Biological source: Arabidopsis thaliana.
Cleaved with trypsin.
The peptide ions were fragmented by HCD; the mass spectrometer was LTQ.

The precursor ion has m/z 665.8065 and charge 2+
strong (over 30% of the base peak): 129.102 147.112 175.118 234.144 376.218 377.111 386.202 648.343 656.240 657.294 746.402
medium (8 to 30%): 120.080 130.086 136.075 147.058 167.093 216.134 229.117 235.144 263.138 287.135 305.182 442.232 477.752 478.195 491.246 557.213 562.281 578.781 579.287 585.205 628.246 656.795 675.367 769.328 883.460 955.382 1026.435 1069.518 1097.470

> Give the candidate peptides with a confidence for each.
C[Propionamide]SDAHAIADAASK [good, 90%]

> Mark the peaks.
mz,ion
129.102,y1-18
130.086,y1-17
147.058,a1
147.112,y1
216.134,y2-18
234.144,y2
305.182,y3
376.218,y4
377.111,b3
442.232,y9(2+)
477.752,y10(2+)
478.195,b9(2+)
491.246,y5
557.213,a5
562.281,y6
578.781,y12(2+)
579.287,y12(2+) 13C
585.205,b5
628.246,a6
656.240,b6
656.795,precursor-18(2+)
657.294,precursor-17(2+)
675.367,y7
746.402,y8
769.328,b7
883.460,y9
955.382,b9
1026.435,b10
1069.518,y11
1097.470,b11

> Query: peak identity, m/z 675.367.
Ion y7 is the peak at m/z 675.367: the last 7 residues (IADAASK), charge 1+.

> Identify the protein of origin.
Glycine dehydrogenase (decarboxylating) 1, mitochondrial (GLDP1, Q94B78), residues 463 to 475 (not unique: other genes encoding it, 2).

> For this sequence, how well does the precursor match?
Expected m/z 665.8064; deviation +0.1 ppm.

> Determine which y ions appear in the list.
y1, y2, y3, y4, y5, y6, y7, y8, y9, y10, y11 and y12.